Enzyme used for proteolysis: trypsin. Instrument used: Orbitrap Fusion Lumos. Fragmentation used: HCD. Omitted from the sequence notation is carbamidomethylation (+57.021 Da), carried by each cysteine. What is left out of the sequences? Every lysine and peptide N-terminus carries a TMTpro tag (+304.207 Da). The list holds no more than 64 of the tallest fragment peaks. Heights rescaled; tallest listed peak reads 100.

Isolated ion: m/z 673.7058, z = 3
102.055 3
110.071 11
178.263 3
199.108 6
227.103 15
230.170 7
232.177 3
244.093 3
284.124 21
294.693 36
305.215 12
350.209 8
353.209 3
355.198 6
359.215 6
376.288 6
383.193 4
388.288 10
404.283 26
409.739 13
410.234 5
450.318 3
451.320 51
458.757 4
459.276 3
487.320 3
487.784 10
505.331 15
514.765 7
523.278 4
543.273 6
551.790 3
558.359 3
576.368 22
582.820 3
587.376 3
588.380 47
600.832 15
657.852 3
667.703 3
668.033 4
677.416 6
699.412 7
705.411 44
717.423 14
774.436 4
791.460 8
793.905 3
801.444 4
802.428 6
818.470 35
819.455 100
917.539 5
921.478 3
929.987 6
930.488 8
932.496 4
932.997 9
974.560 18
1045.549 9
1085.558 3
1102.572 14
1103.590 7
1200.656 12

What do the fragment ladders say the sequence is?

Precursor m/z 673.7058, charge 3+, neutral mass 2018.096 Da.

y series, read from the C-terminus, beginning at water plus a proton (19.018):
y1 451.320: +432.302 = K(+304.21)
y2 588.380: +137.060 = H
y3 717.423: +129.043 = E
y4 818.470: +101.047 = T
y5 917.539: +99.069 = V
y6 974.560: +57.021 = G
y8 1200.656: +226.096 = perhaps E + P (order unknown)
Last y ion to MH+: 818.45 = a gap of unknown composition

The b series goes from the N-terminus, and its starting value is a proton (1.007):
b1 404.283: +403.276 = V with the terminal +304.21
b2 505.331: +101.048 = T
b3 576.368: +71.037 = A
b4 705.411: +129.043 = E
b5 819.455: +114.044 = N
b7 1045.549: +226.094 = perhaps E + P (order unknown)
b8 1102.572: +57.023 = G

From these steps alone: VTAEN[226.094]GVTEHK.

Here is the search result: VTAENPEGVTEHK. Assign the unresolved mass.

Gap 226.094 -> PE (226.095)
Total: 2018.093 Da calculated, 2018.096 Da from the precursor.

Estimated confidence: 99%
Ions assigned: 451.320 y1 | 588.380 y2 | 294.693 y2(2+) | 717.423 y3 | 359.215 y3(2+) | 818.470 y4 | 409.739 y4(2+) | 917.539 y5 | 459.276 y5(2+) | 974.560 y6 | 487.784 y6(2+) | 1200.656 y8 | 600.832 y8(2+) | 657.852 y9(2+) | 404.283 b1 | 505.331 b2 | 576.368 b3 | 705.411 b4 | 819.455 b5 | 1045.549 b7 | 1102.572 b8 | 699.412 y3-H2O | 350.209 y3-H2O(2+) | 487.320 b2-H2O | 558.359 b3-H2O | 801.444 b5-H2O | 802.428 b5-NH3 | 376.288 a1 | 677.416 a4 | 791.460 a5 | 667.703 prec-H2O(3+) | 668.033 prec-NH3(3+) | 199.108 internal-PE-CO | 227.103 internal-PE | 244.093 internal-EN | 284.124 internal-PEG | 383.193 internal-PEGV | 102.055 immonium E | 110.071 immonium H | 305.215 whole tag